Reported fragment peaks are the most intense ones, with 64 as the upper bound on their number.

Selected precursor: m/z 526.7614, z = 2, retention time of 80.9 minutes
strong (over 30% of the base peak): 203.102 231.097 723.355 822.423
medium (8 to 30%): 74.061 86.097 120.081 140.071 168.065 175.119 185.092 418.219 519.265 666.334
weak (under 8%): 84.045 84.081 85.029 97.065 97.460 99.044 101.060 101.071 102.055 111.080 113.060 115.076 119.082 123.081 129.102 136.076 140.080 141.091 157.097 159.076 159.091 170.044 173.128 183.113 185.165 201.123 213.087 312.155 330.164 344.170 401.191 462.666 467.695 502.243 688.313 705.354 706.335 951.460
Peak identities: 175.119 y1 +R | 418.219 y3 +GW | 519.265 y4 +T | 666.334 y5 +F | 723.355 y6 +G | 822.423 y7 +V | 951.460 y8 +E | 231.097 b2 +TE | 330.164 b3 +V | 344.170 y2-NH3 | 401.191 y3-NH3 | 502.243 y4-NH3 | 706.335 y6-NH3 | 213.087 b2-H2O | 312.155 b3-H2O | 74.061 a1 | 203.102 a2 | 129.102 VG-CO internal | 157.097 VG internal | 159.076 TG internal | 84.045 imm. E-H2O | 102.055 imm. E | 120.081 imm. F | 159.091 imm. W
Possible peptides:
#1 TEVGFTGWR (99%)
Modifications: none | Monoisotopic mass: 1051.5087 Da | Precursor mass error: -0.4 ppm | Intensity explained: 80% | Backbone bonds with an ion: 7 of 8 | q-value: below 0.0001 | Source protein: Alpha-amylase (CHLRE_08g384750v5, A0A2K3DIB0) | Position in protein: 261-269 | Taxon: Chlamydomonas reinhardtii | Residues the ladder does not order: G7-W8

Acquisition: Organism(s): Chlamydomonas reinhardtii. Conditions of this sample: material: soluble secretome of mating gametes; extract: SDS-PAGE gel slice, tryptic digest. The protein sample was treated with trypsin for digestion. Spectra were acquired on Orbitrap Fusion.